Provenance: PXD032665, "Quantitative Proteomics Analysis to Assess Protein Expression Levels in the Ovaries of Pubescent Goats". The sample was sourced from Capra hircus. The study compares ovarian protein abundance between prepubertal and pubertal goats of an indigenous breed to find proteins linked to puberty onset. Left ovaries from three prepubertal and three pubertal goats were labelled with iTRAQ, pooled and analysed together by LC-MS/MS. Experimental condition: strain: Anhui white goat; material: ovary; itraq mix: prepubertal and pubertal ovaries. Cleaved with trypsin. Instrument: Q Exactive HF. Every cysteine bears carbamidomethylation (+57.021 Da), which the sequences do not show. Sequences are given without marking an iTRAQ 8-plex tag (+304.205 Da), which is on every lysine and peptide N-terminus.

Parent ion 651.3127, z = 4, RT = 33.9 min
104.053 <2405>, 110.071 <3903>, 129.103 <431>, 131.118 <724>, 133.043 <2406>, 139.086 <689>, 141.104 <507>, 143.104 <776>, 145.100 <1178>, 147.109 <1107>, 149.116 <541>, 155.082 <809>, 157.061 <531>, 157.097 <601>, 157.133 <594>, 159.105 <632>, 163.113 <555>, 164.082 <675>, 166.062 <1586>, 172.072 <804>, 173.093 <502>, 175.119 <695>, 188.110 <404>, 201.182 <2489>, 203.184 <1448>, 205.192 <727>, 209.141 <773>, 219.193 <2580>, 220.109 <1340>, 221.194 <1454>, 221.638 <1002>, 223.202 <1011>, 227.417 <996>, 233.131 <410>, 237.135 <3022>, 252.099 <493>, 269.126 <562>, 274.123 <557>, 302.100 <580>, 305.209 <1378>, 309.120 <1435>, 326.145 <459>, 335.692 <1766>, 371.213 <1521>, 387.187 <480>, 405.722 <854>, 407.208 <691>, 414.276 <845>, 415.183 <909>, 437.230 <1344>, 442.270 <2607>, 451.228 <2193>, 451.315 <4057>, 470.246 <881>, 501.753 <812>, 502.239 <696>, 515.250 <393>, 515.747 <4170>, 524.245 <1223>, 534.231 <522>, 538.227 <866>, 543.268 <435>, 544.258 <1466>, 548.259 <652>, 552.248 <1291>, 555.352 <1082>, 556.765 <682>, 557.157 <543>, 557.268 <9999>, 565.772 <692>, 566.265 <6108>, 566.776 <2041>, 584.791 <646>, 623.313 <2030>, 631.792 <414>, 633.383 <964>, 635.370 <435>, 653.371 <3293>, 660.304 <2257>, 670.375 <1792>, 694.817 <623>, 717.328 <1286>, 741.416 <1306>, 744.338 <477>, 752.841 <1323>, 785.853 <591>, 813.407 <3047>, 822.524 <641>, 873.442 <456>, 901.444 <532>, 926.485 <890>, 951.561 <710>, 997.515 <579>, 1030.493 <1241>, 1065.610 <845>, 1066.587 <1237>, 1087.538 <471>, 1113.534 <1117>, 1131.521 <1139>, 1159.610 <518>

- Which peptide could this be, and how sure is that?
  HLDACETMGNATAICSDK
Reliability: high, 99%

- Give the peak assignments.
  104.053 (imm(M)), 110.071 (imm(H)), 133.043 (imm(C(cam))), 155.082 (internal-AT-H2O), 172.072 (internal-GN), 173.093 (internal-AT), 221.638 (b1++), 274.123 (internal-IC), 305.209 (cleaved tag), 335.692 (b3++), 371.213 (b4++), 407.208 (y4++), 414.276 (a1), 442.270 (b1), 451.228 (b5++), 451.315 (y1), 515.747 (b6++), 555.352 (b2), 557.268 (b7-H2O++), 566.265 (b7++), 631.792 (b8++), 635.370 (y3-H2O), 653.371 (y3), 660.304 (b9++), 670.375 (b3), 717.328 (b10++), 741.416 (b4), 744.338 (b11-NH3++), 752.841 (b11++), 813.407 (y4), 901.444 (b5), 926.485 (y5), 997.515 (y6), 1030.493 (b6), 1113.534 (b7-H2O), 1131.521 (b7)

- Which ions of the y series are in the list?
  y1, y3, y4, y5 and y6.